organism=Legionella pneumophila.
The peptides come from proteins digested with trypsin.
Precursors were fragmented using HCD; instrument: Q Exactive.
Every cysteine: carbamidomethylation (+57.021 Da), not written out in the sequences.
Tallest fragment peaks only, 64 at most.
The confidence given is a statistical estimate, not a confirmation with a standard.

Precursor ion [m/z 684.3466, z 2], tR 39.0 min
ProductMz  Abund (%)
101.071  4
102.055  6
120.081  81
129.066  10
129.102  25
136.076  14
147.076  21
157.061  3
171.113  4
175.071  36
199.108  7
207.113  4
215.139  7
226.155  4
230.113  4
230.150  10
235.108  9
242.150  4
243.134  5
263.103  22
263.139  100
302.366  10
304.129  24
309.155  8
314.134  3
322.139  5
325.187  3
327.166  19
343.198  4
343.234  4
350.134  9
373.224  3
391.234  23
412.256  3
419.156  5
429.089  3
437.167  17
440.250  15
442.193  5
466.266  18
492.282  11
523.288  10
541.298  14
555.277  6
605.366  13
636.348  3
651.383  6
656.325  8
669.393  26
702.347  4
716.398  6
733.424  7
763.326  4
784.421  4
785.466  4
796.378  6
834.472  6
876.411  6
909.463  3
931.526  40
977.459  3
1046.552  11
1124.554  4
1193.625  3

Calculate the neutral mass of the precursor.
Mass (neutral) 1366.679 Da, computed as (m/z − 1.00728) × 2.

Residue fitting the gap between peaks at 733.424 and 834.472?
The peaks are 101.048 apart, matching threonine (T) with residue mass 101.048.

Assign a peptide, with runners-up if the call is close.
SSFDPTQLTKPF (confidence 0.99)

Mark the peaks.
imm. Q	101.071
imm. F	120.081
a2	147.076
b2-H2O	157.061
internal PT-CO	171.113
b2	175.071
internal PT	199.108
internal SF-CO	207.113
internal LT	215.139
internal KP	226.155
internal TQ	230.113
internal TK	230.150
internal SF	235.108
internal QL	242.150
internal FD	263.103
y2	263.139
b3-H2O	304.129
internal PTQ-H2O	309.155
internal DPT	314.134
b3	322.139
internal TQL-H2O	325.187
internal PTQ	327.166
internal TQL	343.198
internal LTK	343.234
internal SFD	350.134
y3-H2O	373.224
y3	391.234
b4-H2O	419.156
b4	437.167
internal PTQL	440.250
internal DPTQ	442.193
y8²⁺	466.266
y4	492.282
internal PTQLT	541.298
y5	605.366
internal PTQLTK	669.393
y6-NH3	716.398
y6	733.424
b7	763.326
y7	834.472
b8	876.411
y8	931.526
b9	977.459
y9	1046.552
y10	1193.625